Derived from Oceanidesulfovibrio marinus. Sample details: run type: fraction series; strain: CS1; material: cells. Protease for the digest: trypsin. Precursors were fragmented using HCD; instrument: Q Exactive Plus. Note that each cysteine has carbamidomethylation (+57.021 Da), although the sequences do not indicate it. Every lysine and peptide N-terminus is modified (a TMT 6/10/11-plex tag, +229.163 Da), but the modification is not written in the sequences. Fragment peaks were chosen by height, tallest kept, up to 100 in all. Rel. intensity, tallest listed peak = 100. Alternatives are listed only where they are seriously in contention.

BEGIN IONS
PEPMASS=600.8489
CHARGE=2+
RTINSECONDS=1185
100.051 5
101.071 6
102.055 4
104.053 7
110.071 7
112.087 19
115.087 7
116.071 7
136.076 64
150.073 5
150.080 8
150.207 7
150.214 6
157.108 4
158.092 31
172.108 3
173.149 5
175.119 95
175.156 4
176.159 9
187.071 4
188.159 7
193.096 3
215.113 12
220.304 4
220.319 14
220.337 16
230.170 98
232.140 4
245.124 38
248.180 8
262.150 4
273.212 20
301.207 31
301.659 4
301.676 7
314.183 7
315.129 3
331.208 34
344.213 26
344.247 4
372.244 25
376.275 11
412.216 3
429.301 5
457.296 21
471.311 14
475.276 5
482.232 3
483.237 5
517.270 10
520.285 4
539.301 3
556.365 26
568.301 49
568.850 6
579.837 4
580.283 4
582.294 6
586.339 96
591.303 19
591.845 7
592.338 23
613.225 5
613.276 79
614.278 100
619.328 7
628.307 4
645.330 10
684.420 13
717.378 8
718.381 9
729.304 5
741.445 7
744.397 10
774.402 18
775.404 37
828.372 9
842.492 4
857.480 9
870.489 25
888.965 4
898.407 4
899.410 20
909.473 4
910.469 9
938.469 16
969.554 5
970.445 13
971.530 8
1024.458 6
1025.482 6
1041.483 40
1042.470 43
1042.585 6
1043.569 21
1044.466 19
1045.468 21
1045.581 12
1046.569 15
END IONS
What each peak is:
- 175.119: y(1) +R
- 232.140: y(2) +G
- 331.208: y(3) +V
- 517.270: y(5) +GE
- 645.330: y(6) +Q
- 744.397: y(7) +V
- 857.480: y(8) +L
- 344.213: b(1) +N
- 457.296: b(2) +L
- 556.365: b(3) +V
- 684.420: b(4) +Q
- 741.445: b(5) +G
- 870.489: b(6) +E
- 969.554: b(7) +V
- 157.108: y(1)-H2O
- 158.092: y(1)-NH3
- 215.113: y(2)-NH3
- 314.183: y(3)-NH3
- 628.307: y(6)-NH3
- 429.301: a(2)
- 842.492: a(6)
- 591.845: parent-H2O^2
- 592.338: parent-NH3^2
- 315.129: QGE internal
- 101.071: Q immonium
- 102.055: E immonium
- 112.087: R-NH3 immonium
- 230.170: intact tag
Proposed sequence: NLVQGEVGR
Est. probability: 99%
Modified residues: only the fixed ones
Molecular formula: C48[13C]4H90N15[15N]O16
Monoisotopic mass: 1199.6825 Da
Bond coverage: 8 of 8
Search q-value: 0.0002
Source protein: PLP-dependent aminotransferase family protein (DQK91_04450, A0A6P1ZLC9)
Observed mass: 1199.683 Da
Order not fixed by the main ion series: none
Looks chimeric with: AAVDMGYSR/2 at m/z 599.81, with y(2) 262.150, b(2) 372.244, b(3) 471.311, y(4) 482.232, b(4) 586.339, y(5) 613.276, b(5) 717.378, b(6) 774.402, y(8) 898.407